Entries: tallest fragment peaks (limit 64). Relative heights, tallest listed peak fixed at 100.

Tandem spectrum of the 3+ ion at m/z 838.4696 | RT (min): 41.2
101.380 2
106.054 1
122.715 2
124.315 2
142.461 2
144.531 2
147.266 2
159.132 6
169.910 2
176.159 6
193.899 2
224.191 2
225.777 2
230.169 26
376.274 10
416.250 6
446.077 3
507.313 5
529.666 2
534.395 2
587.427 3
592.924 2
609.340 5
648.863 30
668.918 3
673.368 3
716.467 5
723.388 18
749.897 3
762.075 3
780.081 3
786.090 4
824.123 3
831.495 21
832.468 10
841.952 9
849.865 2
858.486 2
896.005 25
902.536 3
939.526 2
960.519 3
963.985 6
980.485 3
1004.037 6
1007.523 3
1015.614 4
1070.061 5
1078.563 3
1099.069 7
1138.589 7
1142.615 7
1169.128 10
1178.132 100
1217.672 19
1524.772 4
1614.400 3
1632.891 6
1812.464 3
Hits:
1. [TMT6plex]-K[TMT6plex]EDALSDTK[TMT6plex]DSEMK[TMT6plex] | firm, 99%
Modifications: a TMT 6/10/11-plex tag on the N-terminus, a TMT 6/10/11-plex tag on K1, a TMT 6/10/11-plex tag on K9 and a TMT 6/10/11-plex tag on K14
Calculated monoisotopic mass: 2512.3866 Da
Bond coverage: 10 of 13
Observed mass: 2512.387 Da
Residues the ladder does not order: S6-D7, T8-D10
Assignments:
101.380 2 unknown
106.054 1 unknown
122.715 2 unknown
124.315 2 unknown
142.461 2 unknown
144.531 2 unknown
147.266 2 unknown
159.132 6 unknown
169.910 2 unknown
176.159 6 unknown
193.899 2 unknown
224.191 2 unknown
225.777 2 unknown
230.169 26 whole tag
376.274 10 y1
416.250 6 b3^2+
446.077 3 unknown
507.313 5 y2
529.666 2 unknown
534.395 2 unknown
587.427 3 b1
592.924 2 unknown
609.340 5 b7^2+
648.863 30 y7^2+
668.918 3 unknown
673.368 3 unknown
716.467 5 b2
723.388 18 y4
749.897 3 y9^2+
762.075 3 unknown
780.081 3 unknown
786.090 4 unknown
824.123 3 unknown
831.495 21 b3
832.468 10 parent-18^3+
841.952 9 y11^2+
849.865 2 unknown
858.486 2 unknown
896.005 25 b10^2+
902.536 3 b4
939.526 2 b11^2+
960.519 3 unknown
963.985 6 y13^2+
980.485 3 unknown
1004.037 6 b12^2+
1007.523 3 unknown
1015.614 4 b5
1070.061 5 unknown
1078.563 3 unknown
1099.069 7 unknown
1138.589 7 unknown
1142.615 7 unknown
1169.128 10 unknown
1178.132 100 unknown
1217.672 19 b7
1524.772 4 unknown
1614.400 3 unknown
1632.891 6 unknown
1812.464 3 unknown

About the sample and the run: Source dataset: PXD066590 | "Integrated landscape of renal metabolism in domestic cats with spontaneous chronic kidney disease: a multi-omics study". Sample species: Felis catus. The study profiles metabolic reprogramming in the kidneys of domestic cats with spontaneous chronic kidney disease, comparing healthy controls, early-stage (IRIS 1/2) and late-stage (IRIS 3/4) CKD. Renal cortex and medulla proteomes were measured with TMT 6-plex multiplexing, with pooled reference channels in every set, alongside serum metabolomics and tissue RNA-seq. Experimental condition: material: kidney cortex. The digest was prepared with trypsin. Measurements were performed with Orbitrap Fusion Lumos as the instrument.